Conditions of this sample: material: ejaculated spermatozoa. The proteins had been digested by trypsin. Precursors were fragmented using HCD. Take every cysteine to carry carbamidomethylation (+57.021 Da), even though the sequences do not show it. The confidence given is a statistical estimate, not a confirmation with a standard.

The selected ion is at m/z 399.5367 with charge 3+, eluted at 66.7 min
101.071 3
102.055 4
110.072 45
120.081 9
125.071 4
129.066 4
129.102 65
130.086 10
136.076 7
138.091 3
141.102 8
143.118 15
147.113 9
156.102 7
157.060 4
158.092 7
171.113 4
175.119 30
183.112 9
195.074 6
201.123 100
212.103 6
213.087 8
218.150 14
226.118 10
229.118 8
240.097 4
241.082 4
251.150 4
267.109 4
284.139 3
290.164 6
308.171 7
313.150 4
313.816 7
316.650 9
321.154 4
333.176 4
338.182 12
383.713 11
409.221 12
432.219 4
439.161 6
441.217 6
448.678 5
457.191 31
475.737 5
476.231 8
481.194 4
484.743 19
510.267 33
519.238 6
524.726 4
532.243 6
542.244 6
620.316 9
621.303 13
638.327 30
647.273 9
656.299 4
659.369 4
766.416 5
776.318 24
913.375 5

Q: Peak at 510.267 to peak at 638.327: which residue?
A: Observed difference: 128.060. Matching residue: glutamine (Q). Residue mass: 128.059.

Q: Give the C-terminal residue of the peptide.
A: R, arginine.

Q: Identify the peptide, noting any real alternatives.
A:
1. DLSDKQTAYR (prob. 99%)

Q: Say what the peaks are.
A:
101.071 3 immonium Q
102.055 4 ?
110.072 45 ?
120.081 9 ?
125.071 4 ?
129.066 4 ?
129.102 65 ?
130.086 10 ?
136.076 7 immonium Y
138.091 3 ?
141.102 8 ?
143.118 15 ?
147.113 9 ?
156.102 7 ?
157.060 4 ?
158.092 7 y1-17
171.113 4 ?
175.119 30 y1
183.112 9 ?
195.074 6 ?
201.123 100 a2
212.103 6 ?
213.087 8 ?
218.150 14 ?
226.118 10 ?
229.118 8 b2
240.097 4 ?
241.082 4 ?
251.150 4 ?
267.109 4 ?
284.139 3 ?
290.164 6 ?
308.171 7 ?
313.150 4 ?
313.816 7 ?
316.650 9 ?
321.154 4 y2-17
333.176 4 ?
338.182 12 y2
383.713 11 y6^2+
409.221 12 y3
432.219 4 y7-18^2+
439.161 6 ?
441.217 6 ?
448.678 5 ?
457.191 31 ?
475.737 5 y8-18^2+
476.231 8 y8-17^2+
481.194 4 ?
484.743 19 y8^2+
510.267 33 y4
519.238 6 ?
524.726 4 ?
532.243 6 ?
542.244 6 b5-17
620.316 9 y5-18
621.303 13 y5-17
638.327 30 y5
647.273 9 ?
656.299 4 ?
659.369 4 ?
766.416 5 y6
776.318 24 ?
913.375 5 ?

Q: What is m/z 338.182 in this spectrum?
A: m/z 338.182 is identified as y2, representing the last 2 residues (YR), charge 1+.

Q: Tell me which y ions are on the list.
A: y1, y2, y3, y4, y5, y6 and y8.